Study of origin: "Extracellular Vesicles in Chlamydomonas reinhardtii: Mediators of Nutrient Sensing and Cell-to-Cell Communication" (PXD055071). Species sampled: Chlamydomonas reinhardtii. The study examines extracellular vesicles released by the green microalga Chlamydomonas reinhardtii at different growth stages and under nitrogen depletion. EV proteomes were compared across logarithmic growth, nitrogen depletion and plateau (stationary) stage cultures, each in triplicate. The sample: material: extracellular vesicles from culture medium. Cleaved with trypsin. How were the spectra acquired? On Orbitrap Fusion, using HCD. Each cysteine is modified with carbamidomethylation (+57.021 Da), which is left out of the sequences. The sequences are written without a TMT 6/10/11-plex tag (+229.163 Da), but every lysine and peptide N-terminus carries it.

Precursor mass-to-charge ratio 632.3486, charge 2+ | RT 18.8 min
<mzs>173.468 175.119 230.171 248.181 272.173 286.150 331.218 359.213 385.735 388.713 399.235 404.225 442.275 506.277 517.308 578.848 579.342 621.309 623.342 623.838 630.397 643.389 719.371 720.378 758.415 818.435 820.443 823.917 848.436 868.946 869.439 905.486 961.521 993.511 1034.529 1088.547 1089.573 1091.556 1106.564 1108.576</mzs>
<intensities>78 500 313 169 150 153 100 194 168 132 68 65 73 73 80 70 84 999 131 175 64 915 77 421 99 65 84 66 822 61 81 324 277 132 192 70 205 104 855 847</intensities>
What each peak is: {"b3": 621.309, "y5": 643.389, "b5": 848.436, "y1": 175.119, "b4": 720.378, "y7": 905.486, "tag ion": 230.171, "b6": 961.521, "b7": 1089.573, "b1": 359.213, "parent-NH3(2+)": 623.838, "y2-NH3": 286.150, "parent-H2O(2+)": 623.342, "a1": 331.218, "y6": 758.415, "a5": 820.443, "b2": 506.277, "y3-NH3": 399.235}
What it could be:
1) EFDVQIQR - confident, 99%
Mods: only the fixed ones
Formula: C53[13C]4H91N14[15N]O17
Calculated mass: 1262.6822 Da
Precursor error: +0.4 ppm
Intensity explained: 61%
Cleavages seen: 7 of 7
Residues the ladder does not order: none